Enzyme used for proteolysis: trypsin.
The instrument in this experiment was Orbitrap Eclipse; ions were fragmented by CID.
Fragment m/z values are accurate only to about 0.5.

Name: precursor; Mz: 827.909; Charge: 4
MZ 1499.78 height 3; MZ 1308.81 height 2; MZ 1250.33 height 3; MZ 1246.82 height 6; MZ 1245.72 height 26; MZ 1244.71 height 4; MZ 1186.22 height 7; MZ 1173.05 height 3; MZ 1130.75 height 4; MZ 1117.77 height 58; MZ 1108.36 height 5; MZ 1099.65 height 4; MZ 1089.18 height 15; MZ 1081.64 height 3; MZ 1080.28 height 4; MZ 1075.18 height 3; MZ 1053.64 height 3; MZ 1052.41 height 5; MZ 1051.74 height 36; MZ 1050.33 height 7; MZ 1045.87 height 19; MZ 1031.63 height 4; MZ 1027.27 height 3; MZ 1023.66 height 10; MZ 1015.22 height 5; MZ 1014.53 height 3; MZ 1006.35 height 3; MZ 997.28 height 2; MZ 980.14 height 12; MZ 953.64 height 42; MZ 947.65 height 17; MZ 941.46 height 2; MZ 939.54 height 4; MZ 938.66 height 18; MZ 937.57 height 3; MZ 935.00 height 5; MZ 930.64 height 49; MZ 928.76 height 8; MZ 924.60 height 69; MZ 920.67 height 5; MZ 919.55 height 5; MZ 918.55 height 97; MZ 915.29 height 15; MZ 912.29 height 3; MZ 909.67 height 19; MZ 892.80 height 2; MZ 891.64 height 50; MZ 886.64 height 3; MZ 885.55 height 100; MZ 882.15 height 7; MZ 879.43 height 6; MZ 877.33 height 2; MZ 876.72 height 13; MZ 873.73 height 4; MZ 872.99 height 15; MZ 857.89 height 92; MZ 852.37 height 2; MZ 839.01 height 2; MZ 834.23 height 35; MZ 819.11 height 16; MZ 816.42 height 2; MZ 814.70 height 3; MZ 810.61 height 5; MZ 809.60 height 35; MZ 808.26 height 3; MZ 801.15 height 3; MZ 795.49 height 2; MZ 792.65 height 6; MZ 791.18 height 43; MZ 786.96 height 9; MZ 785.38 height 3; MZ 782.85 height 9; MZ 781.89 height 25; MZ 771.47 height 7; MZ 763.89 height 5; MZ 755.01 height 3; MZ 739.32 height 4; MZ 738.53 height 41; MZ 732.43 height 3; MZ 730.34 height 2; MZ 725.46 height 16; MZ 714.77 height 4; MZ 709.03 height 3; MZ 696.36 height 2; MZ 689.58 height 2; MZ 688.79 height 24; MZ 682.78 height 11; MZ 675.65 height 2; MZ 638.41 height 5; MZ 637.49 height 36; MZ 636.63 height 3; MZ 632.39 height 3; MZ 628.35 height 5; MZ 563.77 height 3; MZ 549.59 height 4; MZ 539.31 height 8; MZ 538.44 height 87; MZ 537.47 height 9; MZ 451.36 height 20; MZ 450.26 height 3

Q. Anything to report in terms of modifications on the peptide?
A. Yes, it carries a TMTpro tag on the N-terminus and a TMTpro tag on K24.

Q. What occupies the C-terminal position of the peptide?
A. Lysine (K)

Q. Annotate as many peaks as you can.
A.
- 451.36: y1
- 538.44: y2
- 539.31: y2 iso1
- 637.49: y3
- 638.41: y3 iso1
- 688.79: y16+++
- 725.46: y11++
- 738.53: y4
- 771.47: b4
- 791.18: b18+++
- 809.60: y5
- 810.61: y5 iso1
- 834.23: b19+++
- 857.89: b20+++
- 872.99: b12++
- 891.64: b21+++
- 924.60: b22+++
- 930.64: b13++
- 938.66: y6
- 939.54: y6 iso1
- 953.64: b23+++
- 980.14: b14++
- 1023.66: b15++ or y16-H2O++
- 1031.63: b6
- 1089.18: b16++
- 1117.77: b17++
- 1186.22: b18++
- 1245.72: b8 or y9-H2O

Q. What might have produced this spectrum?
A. [+304.2071]-SDTYPYVDVREDDVSMGHEATVSK[+304.2071] [firm]

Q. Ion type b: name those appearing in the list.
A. b4, b6, b12, b13, b14, b16, b17, b18, b19, b20, b21, b22 and b23.

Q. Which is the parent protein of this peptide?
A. Fe-S cluster assembly protein SufB (sufB, A0A5P2C450), residues 394 to 417.

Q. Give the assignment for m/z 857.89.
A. The ion observed at m/z 857.89 is b20+++. It represents the first 20 residues (SDTYPYVDVREDDVSMGHEA), charge 3+.